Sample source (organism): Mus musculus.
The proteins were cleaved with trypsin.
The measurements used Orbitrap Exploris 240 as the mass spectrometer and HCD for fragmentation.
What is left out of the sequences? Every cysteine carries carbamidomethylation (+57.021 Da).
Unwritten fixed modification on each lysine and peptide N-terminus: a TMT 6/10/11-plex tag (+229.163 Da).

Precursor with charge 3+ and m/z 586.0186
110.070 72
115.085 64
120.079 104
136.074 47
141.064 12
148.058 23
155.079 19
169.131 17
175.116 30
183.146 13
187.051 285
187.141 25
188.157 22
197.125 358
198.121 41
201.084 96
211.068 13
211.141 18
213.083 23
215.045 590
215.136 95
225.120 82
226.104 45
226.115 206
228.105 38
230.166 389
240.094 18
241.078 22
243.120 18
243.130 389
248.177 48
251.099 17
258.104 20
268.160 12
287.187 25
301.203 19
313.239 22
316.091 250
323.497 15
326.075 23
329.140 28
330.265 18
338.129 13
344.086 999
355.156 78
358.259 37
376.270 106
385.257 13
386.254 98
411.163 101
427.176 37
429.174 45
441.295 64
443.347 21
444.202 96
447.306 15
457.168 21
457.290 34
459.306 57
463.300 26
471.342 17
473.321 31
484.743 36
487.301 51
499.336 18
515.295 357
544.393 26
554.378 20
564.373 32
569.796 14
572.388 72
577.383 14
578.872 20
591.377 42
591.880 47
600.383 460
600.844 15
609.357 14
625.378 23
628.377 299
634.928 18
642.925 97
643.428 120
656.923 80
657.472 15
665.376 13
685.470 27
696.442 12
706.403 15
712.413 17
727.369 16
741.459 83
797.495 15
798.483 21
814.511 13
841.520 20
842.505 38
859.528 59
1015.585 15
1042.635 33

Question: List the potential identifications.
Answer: GVEILTKLPQEA
Probability correct: 0.99
Other possibilities: -

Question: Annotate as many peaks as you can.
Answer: [(201.084, "y2-H2O"), (230.166, "tag ion"), (287.187, "b1"), (329.140, "y3-H2O"), (355.156, "int. PQE"), (358.259, "a2"), (386.254, "b2"), (427.176, "y4-NH3"), (444.202, "y4"), (487.301, "a3"), (515.295, "b3"), (554.378, "int. LTK-H2O"), (572.388, "int. LTK"), (591.377, "b7-H2O 2+"), (591.880, "b7-H2O 2+ 13C"), (600.383, "b7 2+"), (628.377, "b4"), (656.923, "b8 2+"), (685.470, "int. ILTK"), (696.442, "b9-H2O 2+"), (741.459, "b5"), (814.511, "a6"), (842.505, "b6"), (1015.585, "y7")]

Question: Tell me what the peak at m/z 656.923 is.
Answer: Ion b8 2+ is the peak at m/z 656.923: the first 8 residues (GVEILTKL), charge 2+.

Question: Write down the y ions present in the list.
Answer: y4 and y7.

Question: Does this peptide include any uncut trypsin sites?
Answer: 1 altogether: after K7.

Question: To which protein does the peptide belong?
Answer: Methionine aminopeptidase 1D, mitochondrial (Metap1d, Q9CPW9), residues 324 to 335.